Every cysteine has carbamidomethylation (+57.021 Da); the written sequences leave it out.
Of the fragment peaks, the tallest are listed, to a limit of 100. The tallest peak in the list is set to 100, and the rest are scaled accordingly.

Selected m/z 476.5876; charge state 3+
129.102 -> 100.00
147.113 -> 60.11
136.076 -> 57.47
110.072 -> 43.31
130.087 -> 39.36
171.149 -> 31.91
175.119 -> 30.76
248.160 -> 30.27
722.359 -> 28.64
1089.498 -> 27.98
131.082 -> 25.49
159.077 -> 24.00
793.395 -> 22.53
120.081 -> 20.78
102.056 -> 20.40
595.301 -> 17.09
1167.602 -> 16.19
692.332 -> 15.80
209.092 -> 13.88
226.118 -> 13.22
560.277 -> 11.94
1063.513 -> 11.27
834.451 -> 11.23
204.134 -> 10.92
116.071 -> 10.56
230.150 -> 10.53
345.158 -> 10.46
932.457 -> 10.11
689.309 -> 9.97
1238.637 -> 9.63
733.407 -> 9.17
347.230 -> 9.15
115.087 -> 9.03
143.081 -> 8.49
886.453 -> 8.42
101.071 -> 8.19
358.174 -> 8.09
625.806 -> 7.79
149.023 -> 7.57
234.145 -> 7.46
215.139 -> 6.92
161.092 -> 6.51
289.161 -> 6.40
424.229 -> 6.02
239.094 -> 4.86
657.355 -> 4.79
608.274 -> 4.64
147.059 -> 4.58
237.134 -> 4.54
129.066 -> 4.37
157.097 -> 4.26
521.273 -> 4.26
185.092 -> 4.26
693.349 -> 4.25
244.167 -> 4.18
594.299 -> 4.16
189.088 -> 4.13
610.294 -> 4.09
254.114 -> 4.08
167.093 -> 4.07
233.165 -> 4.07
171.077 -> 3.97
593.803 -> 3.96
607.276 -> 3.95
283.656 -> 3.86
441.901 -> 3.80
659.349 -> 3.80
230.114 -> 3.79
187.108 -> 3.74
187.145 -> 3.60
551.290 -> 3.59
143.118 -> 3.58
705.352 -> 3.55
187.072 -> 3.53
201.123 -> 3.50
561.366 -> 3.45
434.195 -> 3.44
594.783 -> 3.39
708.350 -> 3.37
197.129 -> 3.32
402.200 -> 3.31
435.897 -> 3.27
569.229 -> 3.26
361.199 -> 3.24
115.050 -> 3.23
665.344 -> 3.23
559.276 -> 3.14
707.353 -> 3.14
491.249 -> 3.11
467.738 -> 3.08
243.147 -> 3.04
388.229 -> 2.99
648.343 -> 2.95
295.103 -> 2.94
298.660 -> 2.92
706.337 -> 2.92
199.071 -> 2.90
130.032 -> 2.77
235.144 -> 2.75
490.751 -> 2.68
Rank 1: NKDVHTGDLTVTK
Match confidence: 99%
Alternative assignments: none
Mods: none; Theoretical neutral mass: 1426.7416 Da; Cleavages seen: 10 of 12; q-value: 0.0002; Measured neutral mass: 1426.741 Da
Fragment matches: 110.072 (Imm-H); 116.071 (y2-NH3(2+)); 129.102 (y1-H2O); 130.087 (y1-NH3); 147.113 (y1); 171.077 (b3-NH3(2+)); 226.118 (b2-NH3); 230.150 (y2-H2O); 243.147 (b2); 248.160 (y2); 347.230 (y3); 358.174 (b3); 434.195 (b8(2+)); 490.751 (b9(2+)); 491.249 (b9(2+) 13C); 561.366 (y5); 594.299 (b5); 648.343 (y12-H2O(2+)); 657.355 (y12(2+)); 659.349 (y6-NH3); 733.407 (y7); 834.451 (y8); 1063.513 (b10-H2O); 1167.602 (y11-H2O)

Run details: Species: Trypanosoma brucei. Sample details: material: cells; time: bloodstream form. Protease used: trypsin. Acquired on Q Exactive. Multiply charged fragments may be listed at their singly charged m/z, since the data were charge-deconvoluted.